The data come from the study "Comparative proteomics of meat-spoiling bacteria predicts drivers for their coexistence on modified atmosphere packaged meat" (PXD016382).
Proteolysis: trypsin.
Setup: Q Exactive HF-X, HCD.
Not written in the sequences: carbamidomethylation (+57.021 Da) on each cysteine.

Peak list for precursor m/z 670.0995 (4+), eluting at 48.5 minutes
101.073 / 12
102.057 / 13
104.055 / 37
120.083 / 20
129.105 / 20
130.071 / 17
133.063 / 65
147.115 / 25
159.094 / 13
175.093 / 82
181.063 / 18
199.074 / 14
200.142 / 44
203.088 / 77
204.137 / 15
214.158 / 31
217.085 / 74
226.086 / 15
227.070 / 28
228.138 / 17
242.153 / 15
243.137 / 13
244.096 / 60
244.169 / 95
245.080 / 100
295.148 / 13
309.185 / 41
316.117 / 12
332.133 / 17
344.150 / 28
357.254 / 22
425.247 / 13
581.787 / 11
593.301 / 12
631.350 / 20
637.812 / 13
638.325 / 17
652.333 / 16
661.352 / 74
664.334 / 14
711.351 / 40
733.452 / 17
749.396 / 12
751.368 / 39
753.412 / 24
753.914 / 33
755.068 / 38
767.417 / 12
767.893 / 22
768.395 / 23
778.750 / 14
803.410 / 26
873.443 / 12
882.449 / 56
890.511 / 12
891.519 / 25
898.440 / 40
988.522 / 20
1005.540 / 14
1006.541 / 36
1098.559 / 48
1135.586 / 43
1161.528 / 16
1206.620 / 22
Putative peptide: DEVAPEELAHEKEVLTQQALNEGK
Estimated confidence: fairly high, 90%
Other possibilities: -
PTMs: none
Chemical formula: C114H185N31O43
Mass error: +16.7 ppm
Share of listed intensity explained: 22%
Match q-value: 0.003
Organism: Brochothrix thermosphacta
Observed mass: 2676.369 Da
Order not fixed by the main ion series: D1-E2, P5-L15, T16-Q18, A19-E22
Peak annotations:
245.080: b2
217.085: a2
755.068: y20^3
227.070: b2-18
344.150: b3
147.115: y1
988.522: y9
631.350: y6
129.105: y1-18
204.137: y2
778.750: y21^3
102.057: immonium E
101.073: immonium Q